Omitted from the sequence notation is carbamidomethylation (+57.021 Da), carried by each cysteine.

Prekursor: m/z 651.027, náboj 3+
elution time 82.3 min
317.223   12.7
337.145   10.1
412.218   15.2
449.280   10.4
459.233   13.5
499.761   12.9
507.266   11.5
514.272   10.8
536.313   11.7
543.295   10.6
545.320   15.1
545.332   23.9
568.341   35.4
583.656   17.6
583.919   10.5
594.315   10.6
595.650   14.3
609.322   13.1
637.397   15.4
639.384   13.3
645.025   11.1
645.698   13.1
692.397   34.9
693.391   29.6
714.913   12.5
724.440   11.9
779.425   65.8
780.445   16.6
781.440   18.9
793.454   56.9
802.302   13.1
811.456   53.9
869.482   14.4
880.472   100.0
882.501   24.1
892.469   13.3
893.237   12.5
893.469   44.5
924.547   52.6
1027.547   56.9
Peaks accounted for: 317.22 y3 +GLK | 545.33 y5 +LD | 692.40 y6 +F | 779.43 y7 +S | 880.47 y8 +T | 1027.55 y9 +F | 514.27 y9 2+ | 637.40 b6 | 724.44 b7 +S | 811.46 b8 +S | 924.55 b9 +I | 536.31 b10 2+ +F | 793.45 b8-H2O | 645.03 p-H2O 3+ | 412.22 internal-PQVS
Candidate sequences:
1. ALKPQVSSIFTSFLDGLK (confidence 99%)
Mods: none
Theoretical neutral mass: 1950.0826 Da
Intensity explained: 56%
Backbone bonds with an ion: 9 of 17
From protein: Alkyldihydroxyacetonephosphate synthase, peroxisomal (AGPS, O00116)
Measured neutral mass: 1950.059 Da
Specificity: one end was not made by the enzyme
Order taken from the database: A1-V6, L14-D15, G16-K18

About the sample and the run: Sample origin: Homo sapiens. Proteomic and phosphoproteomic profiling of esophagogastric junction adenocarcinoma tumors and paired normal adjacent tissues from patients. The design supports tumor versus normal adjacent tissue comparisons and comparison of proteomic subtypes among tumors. The sample: material: esophagogastric junction tissue. Peptides were produced with trypsin as the protease. Note that the instrument was autoflex.